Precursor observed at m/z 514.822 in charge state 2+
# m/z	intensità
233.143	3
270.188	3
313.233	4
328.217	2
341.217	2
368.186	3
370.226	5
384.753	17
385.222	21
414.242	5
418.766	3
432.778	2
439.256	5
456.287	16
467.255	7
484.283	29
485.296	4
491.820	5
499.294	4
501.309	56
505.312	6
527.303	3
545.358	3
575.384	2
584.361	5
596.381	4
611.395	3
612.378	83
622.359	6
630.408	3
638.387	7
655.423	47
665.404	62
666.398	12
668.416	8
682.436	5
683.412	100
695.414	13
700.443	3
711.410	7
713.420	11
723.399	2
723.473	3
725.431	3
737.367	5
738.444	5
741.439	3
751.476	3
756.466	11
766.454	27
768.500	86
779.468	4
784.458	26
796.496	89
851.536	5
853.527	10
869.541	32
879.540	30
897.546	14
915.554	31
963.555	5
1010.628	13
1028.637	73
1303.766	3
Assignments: 233.143 = y2 | 545.358 = y5 | 915.554 = y8 | 270.188 = b2 | 385.222 = b3 | 484.283 = b4 | 612.378 = b5 | 683.412 = b6 | 796.496 = b7 | 897.546 = b8 | 328.217 = y3-H2O | 741.439 = y7-H2O | 368.186 = b3-NH3 | 467.255 = b4-NH3 | 665.404 = b6-H2O | 666.398 = b6-NH3 | 779.468 = b7-NH3 | 879.540 = b8-H2O | 456.287 = a4 | 655.423 = a6 | 768.500 = a7 | 869.541 = a8 | 1028.637 = parent | 499.294 = int. RDVK
Proposed peptides:
  LRDVKALTL (99%)
PTMs: none; Elemental formula: C46H85N13O13; Explained intensity: 71%; Bond coverage: 8 of 8; Source protein: Store-operated calcium entry-associated regulatory factor (SARAF, Q96BY9); Species: Homo sapiens

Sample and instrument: The origin of the sample is Homo sapiens. Experimental condition: material: pleural effusion cells; clinical group: epithelioid malignant pleural mesothelioma; extract: HLA class I peptides (W6/32 immunoprecipitation). Data were acquired on peptides that had not been treated with a protease. Data acquired on Bruker Daltonics timsTOF series.